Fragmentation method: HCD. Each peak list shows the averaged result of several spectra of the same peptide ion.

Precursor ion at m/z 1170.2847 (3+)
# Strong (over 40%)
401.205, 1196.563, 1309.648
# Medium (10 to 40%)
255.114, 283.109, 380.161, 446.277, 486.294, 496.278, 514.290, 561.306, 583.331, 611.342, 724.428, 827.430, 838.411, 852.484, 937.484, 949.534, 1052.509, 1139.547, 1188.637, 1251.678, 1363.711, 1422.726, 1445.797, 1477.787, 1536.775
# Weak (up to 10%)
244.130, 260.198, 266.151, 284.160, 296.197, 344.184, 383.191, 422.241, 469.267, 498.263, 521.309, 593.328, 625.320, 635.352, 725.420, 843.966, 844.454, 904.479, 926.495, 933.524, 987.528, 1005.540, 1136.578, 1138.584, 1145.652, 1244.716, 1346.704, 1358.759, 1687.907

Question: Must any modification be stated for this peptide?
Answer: No, none to report.

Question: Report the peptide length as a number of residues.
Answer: It has 32 residues.

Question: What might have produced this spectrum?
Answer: AITDLPLPQPVVNSPSVMINLIGSDVNYDWLK, probability 0.99

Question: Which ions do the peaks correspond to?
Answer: y10 = 1196.563 | y11 = 1309.648 | b4 = 401.205 | b5 = 514.290 | y9 = 1139.547 | y13 = 1536.775 | b7 = 724.428 | b6 = 611.342 | y3 = 446.277 | y6 = 838.411 | a5 = 486.294 | y8 = 1052.509 | y4 = 561.306 | b9 = 949.534 | y7 = 937.484 | y12 = 1422.726 | b14 = 1445.797 | b5-H2O = 496.278 | y2 = 260.198 | int. PQPV = 422.241 | b12 = 1244.716 | int. PQPVVN = 635.352 | int. PQPVV = 521.309 | b7 13C = 725.420 | b4-H2O = 383.191 | b11 = 1145.652 | b13 = 1358.759 | b6-H2O = 593.328 | int. PSV-H2O = 266.151 | int. PVV = 296.197 | int. PSV = 284.160